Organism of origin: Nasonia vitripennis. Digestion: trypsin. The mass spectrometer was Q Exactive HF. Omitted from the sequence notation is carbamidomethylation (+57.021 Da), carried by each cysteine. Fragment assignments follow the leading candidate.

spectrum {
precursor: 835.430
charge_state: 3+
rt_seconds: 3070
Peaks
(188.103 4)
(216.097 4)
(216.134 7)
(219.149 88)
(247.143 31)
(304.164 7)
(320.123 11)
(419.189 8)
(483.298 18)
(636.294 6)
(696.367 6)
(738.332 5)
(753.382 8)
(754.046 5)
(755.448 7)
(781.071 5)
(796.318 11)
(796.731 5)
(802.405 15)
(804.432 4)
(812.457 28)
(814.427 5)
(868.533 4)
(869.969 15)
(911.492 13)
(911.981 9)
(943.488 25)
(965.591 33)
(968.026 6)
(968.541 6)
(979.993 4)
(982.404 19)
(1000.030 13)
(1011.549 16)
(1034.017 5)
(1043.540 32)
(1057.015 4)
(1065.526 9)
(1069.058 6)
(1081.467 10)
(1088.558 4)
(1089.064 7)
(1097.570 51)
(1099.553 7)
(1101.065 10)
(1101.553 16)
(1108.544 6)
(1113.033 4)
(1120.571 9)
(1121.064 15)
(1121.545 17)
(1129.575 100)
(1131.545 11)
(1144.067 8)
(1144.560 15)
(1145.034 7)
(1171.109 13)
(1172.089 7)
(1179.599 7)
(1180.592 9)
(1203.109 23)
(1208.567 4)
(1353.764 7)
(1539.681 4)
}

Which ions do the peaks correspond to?
ion	m/z
y(20)(2+)	1129.575
a(2)	219.149
y(20)-CH4SO(2+)	1097.570
y(8)	965.591
y(18)(2+)	1043.540
b(2)	247.143
y(14)(2+)	812.457
y(16)(2+)	943.488
y(21)(2+)	1203.109
y(8)(2+)	483.298
y(18)-CH4SO(2+)	1011.549
y(20)-NH3(2+)	1121.064
y(21)(3+)	802.405
y(15)(2+)	869.969
y(16)-CH4SO(2+)	911.492
y(21)-CH4SO(2+)	1171.109
y(17)(2+)	1000.030
int(FGD)	320.123
y(19)(2+)	1101.065
y(20)-H2O(2+)	1120.571
y(20)(3+)	753.382
b(4)	419.189
y(6)	755.448
b(21)(2+)	1179.599
b(3)	304.164
y(12)	1353.764
y(19)-CH4SO(2+)	1069.058
y(17)-CH4SO(2+)	968.026
b(14)	1539.681
y(7)	868.533

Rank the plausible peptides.
VFGDSLM(ox)DNRPAGYPLNRPIQK
Confidence: confident, 99%